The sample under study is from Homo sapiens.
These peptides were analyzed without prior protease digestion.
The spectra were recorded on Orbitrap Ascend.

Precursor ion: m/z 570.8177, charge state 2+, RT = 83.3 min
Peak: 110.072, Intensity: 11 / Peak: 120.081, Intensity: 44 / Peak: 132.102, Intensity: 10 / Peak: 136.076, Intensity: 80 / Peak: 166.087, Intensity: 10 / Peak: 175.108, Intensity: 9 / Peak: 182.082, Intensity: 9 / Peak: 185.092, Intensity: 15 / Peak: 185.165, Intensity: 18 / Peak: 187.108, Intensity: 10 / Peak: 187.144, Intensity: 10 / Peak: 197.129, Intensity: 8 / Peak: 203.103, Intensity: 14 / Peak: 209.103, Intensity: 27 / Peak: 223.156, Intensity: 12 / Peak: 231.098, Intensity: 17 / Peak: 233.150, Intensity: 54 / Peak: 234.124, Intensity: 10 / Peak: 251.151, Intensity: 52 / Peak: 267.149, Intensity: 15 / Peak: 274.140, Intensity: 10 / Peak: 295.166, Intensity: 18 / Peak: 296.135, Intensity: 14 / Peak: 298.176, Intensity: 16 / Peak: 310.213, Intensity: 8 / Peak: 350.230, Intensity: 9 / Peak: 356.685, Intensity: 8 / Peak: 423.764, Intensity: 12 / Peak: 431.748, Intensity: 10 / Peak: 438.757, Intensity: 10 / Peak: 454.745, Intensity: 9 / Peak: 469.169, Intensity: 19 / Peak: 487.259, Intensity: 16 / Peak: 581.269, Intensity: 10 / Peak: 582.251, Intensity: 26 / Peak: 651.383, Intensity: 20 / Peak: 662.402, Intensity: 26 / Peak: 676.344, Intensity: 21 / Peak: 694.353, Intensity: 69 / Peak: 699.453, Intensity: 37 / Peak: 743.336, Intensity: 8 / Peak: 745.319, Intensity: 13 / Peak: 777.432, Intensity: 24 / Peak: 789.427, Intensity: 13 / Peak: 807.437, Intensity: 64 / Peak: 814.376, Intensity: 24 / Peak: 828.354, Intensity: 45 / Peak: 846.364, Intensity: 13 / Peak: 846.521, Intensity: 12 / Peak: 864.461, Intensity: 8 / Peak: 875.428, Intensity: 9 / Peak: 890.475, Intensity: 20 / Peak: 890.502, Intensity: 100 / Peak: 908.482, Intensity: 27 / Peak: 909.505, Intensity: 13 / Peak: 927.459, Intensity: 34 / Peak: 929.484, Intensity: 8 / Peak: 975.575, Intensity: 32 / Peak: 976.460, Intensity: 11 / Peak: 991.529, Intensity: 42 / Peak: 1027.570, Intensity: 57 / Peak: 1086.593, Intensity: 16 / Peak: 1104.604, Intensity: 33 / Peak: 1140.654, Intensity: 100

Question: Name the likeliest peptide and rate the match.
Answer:
#1 AHSPSTLLTTL (confidence 0.99)

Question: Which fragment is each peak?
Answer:
* 132.102 = y(1)
* 233.150 = y(2)
* 209.103 = b(2)
* 296.135 = b(3)
* 581.269 = b(6)
* 694.353 = b(7)
* 807.437 = b(8)
* 908.482 = b(9)
* 454.745 = b(9)(2+)
* 676.344 = b(7)-H2O
* 789.427 = b(8)-H2O
* 890.475 = b(9)-H2O
* 991.529 = b(10)-H2O
* 110.072 = immonium H
Likely also present: DHSEIYTYI, 2+, precursor 570.76. Ions: y(2) 295.166, b(4) 469.169, b(5) 582.251, b(6) 745.319, b(7) 846.364